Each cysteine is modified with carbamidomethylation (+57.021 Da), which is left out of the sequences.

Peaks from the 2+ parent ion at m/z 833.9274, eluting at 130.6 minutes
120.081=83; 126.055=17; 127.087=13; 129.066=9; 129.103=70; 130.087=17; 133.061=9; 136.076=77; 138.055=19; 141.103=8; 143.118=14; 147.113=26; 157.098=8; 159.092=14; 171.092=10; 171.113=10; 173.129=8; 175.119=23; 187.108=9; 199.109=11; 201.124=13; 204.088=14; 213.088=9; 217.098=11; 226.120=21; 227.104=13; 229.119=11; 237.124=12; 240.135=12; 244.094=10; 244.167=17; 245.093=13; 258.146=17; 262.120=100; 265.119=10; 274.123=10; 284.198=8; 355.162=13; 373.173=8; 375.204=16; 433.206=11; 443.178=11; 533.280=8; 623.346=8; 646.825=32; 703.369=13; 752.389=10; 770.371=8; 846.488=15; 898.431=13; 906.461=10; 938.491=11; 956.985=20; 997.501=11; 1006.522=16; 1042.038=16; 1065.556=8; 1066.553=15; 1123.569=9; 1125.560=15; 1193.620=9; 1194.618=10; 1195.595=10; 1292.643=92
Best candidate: FNIPEQSVELYAEK, probability 0.99
Precursor error: +9.1 ppm
Bonds covered: 8 of 13
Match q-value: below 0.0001
Annotation:
* 120.081 = Imm-F
* 129.103 = y1-18
* 130.087 = y1-17
* 136.076 = Imm-Y
* 147.113 = y1
* 187.108 = internal SV
* 199.109 = internal PE-28
* 201.124 = internal VE-28
* 227.104 = internal PE
* 229.119 = internal VE
* 245.093 = b2-17
* 258.146 = y2-18
* 262.120 = b2
* 355.162 = internal PEQ
* 375.204 = b3
* 623.346 = y5
* 646.825 = y11^2
* 703.369 = y12^2
* 752.389 = y6
* 898.431 = b8-17
* 938.491 = y8
* 1066.553 = y9
* 1195.595 = y10
* 1292.643 = y11

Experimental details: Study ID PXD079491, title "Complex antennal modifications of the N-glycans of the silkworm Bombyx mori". Species: Bombyx mori. Conditions of this sample: extract: HILIC glycopeptide enrichment, trypsin in-solution digest. Digestion of the proteins employed trypsin. The peptide ions were fragmented by HCD; the mass spectrometer was Q Exactive HF.